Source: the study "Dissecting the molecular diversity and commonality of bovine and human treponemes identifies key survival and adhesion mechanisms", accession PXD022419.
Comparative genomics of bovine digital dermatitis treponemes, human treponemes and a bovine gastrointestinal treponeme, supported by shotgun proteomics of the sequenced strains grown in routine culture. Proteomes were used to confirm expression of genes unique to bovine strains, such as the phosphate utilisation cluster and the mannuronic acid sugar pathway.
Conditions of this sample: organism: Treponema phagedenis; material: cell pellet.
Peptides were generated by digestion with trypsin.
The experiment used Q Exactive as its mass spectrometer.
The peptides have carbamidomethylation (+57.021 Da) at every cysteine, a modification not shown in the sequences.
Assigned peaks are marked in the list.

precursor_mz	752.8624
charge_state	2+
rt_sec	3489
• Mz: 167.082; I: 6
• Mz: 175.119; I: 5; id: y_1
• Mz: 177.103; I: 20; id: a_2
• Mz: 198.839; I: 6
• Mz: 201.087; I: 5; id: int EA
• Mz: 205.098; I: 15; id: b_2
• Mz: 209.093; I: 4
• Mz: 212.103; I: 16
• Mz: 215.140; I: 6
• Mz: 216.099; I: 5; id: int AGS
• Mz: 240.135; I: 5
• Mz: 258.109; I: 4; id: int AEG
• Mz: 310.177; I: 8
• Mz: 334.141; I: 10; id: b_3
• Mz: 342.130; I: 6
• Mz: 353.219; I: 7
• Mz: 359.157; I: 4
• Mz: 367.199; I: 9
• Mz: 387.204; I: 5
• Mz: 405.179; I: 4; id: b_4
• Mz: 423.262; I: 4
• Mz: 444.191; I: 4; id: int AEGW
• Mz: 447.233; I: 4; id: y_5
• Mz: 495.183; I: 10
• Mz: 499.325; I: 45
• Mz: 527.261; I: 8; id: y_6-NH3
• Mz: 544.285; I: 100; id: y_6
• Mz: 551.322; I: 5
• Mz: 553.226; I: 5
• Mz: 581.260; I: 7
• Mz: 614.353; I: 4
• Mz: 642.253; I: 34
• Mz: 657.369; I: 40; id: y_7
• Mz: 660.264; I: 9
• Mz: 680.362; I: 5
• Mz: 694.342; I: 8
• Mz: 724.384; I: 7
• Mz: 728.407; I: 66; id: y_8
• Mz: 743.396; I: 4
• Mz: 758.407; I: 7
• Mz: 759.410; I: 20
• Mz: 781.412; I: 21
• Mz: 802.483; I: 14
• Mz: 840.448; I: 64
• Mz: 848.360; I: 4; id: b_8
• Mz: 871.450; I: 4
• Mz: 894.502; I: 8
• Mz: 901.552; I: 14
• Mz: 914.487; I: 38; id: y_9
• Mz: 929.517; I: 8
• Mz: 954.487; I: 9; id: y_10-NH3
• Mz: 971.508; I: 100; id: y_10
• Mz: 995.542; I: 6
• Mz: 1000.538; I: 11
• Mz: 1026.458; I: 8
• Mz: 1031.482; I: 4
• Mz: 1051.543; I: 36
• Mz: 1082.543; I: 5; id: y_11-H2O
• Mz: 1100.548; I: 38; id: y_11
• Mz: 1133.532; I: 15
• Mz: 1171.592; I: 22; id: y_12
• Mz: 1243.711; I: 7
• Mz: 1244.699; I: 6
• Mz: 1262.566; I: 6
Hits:
1. GFEAEGWALPGAGSR - very strong, 99%
Modifications: none; Formula: C67H97N19O21; Error: -0.3 ppm; Matched intensity: 51%; Bond coverage: 10 of 14; Measured neutral mass: 1503.710 Da; Order taken from the database: G1-F2, G11-S14
Another precursor seems to contribute: EPDGNFPTVSYPNPEDPAALK (3+, m/z 753.36): b_3 342.130, y_5 499.325, y_6 614.353, b_6 660.264, y_7 743.396, y_8 840.448, y_10 1051.543